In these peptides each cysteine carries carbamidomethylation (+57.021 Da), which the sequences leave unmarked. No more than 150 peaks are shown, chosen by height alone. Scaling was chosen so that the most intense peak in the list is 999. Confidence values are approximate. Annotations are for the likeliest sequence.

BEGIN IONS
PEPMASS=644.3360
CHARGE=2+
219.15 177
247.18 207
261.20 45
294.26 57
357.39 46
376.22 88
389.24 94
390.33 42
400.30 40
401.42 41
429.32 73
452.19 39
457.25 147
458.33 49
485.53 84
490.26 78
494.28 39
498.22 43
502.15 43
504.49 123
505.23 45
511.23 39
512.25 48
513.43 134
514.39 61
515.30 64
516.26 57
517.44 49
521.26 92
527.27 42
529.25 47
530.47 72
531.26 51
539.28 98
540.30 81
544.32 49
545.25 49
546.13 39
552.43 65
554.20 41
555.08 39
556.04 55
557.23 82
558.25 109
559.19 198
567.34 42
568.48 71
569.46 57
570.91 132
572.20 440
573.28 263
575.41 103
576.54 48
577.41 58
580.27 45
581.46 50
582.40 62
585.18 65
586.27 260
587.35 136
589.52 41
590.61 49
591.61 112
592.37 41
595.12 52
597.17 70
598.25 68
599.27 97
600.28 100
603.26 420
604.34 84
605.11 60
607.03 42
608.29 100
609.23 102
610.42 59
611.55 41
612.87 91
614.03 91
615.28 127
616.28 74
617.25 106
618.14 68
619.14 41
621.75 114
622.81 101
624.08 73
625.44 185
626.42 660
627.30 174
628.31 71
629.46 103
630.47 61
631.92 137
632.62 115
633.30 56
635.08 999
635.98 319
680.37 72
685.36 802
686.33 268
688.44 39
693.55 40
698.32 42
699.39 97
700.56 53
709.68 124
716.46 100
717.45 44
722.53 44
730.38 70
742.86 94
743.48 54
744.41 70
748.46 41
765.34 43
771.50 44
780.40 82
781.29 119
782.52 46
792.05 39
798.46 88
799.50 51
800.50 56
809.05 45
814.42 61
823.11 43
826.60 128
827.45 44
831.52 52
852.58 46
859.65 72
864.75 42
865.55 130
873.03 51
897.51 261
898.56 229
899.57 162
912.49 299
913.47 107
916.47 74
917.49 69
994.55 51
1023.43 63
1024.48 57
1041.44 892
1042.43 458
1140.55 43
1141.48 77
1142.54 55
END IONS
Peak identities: 219.15 [a(2)]; 247.18 [b(2)]; 294.26 [y(2)]; 376.22 [b(3)]; 457.25 [y(3)]; 458.33 [y(3) M+1]; 490.26 [b(4)]; 521.26 [y(8)²⁺]; 570.91 [y(9)²⁺]; 572.20 [y(4)]; 586.27 [b(5)-NH3]; 603.26 [b(5)]; 604.34 [b(5) M+1]; 635.08 [precursor-H2O²⁺]; 685.36 [y(5)]; 686.33 [y(5) M+1]; 699.39 [b(6)-NH3]; 700.56 [b(6)-NH3 M+1]; 716.46 [b(6)]; 717.45 [b(6) M+1]; 780.40 [y(6)-H2O]; 798.46 [y(6)]; 799.50 [y(6) M+1]; 814.42 [b(7)-NH3]; 831.52 [b(7)]; 912.49 [y(7)]; 913.47 [y(7) M+1]; 994.55 [b(8)]; 1041.44 [y(8)]; 1042.43 [y(8) M+1]; 1140.55 [y(9)]; 1141.48 [b(9)]; 1142.54 [b(9) M+1]
Peptide call: FVENIIDYFK
Conf.: 99%
Mods: none
Precursor mass error: +2.1 ppm
Protein: VWFA domain-containing protein (A0A8W8HXG6)
Organism: Magallana gigas
Order taken from the database: none

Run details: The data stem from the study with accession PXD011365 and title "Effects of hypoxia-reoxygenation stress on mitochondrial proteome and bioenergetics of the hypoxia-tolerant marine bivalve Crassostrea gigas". Source organism: Magallana gigas. Peptides were produced with trypsin as the protease. Low-resolution MS/MS; allow 0.5 m/z on fragment masses.